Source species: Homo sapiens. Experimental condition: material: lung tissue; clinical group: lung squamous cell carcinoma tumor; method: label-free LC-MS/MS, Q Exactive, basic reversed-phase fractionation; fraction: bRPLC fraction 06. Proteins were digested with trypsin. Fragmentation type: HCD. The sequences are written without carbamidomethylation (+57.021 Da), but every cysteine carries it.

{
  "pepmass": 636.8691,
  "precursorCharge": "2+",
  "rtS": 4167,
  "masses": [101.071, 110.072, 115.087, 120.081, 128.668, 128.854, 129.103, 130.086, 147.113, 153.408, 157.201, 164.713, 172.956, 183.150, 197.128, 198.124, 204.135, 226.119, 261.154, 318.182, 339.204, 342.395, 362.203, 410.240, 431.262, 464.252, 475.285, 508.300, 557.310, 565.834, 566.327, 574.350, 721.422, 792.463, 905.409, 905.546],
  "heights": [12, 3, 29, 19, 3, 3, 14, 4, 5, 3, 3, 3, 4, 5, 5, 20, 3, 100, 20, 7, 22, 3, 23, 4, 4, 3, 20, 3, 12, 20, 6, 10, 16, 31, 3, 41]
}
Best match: (carb)-VPQIAFVITGGK (99%)
Formula: C59H97N15O16; Error: -0.1 ppm; Explained intensity: 91%; Protein match: Collagen alpha-3(VI) chain (COL6A3, P12111); Residues: 1743-1754; Protein's organism: Homo sapiens; Measured neutral mass: 1271.724 Da; Order taken from the database: P2-Q3
Annotation: 147.113: y1, 204.135: y2, 261.154: y3, 362.203: y4, 475.285: y5, 574.350: y6, 721.422: y7, 792.463: y8, 905.546: y9, 565.834: y11++, 129.103: y1-H2O, 130.086: y1-NH3, 508.300: y10-H2O++, 557.310: y11-NH3++, 464.252: b4-NH3, 115.087: a1, 198.124: PQ-CO internal, 226.119: PQ internal, 318.182: AFV internal, 339.204: PQI internal, 410.240: PQIA internal, 431.262: IAFV internal, 101.071: Imm-Q, 120.081: Imm-F